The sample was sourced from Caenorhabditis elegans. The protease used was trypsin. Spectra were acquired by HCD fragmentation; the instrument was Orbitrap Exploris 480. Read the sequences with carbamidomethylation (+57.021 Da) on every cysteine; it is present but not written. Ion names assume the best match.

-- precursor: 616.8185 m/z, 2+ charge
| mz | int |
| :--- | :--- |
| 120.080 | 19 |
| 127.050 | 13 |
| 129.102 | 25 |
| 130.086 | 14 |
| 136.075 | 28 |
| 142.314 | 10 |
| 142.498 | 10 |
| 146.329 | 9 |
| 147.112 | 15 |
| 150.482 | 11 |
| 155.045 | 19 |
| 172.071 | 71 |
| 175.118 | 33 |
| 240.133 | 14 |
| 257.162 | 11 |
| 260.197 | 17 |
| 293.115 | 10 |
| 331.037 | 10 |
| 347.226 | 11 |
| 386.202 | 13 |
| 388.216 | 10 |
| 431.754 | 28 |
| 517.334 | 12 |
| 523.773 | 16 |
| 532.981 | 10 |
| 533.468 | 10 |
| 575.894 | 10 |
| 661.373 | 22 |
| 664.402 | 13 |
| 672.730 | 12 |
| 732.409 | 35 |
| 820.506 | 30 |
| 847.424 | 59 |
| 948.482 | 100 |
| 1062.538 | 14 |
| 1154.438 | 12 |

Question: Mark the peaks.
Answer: 175.118 -> y1, 661.373 -> y5, 732.409 -> y6, 847.424 -> y7, 948.482 -> y8, 172.071 -> b2, 386.202 -> b4, 155.045 -> b2-17, 257.162 -> a3

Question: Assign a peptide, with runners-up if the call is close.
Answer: GNITDAMEILR
Probability correct: 99%

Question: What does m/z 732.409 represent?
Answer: mz=732.409; ion=y6; description=the last 6 residues (AMEILR), charge 1+

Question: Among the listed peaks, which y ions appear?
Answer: y1, y5, y6, y7 and y8.

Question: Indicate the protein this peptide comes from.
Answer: TPR_REGION domain-containing protein (tftc-3, Q95PV7), residues 266 to 276.

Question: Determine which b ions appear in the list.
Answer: b2 and b4.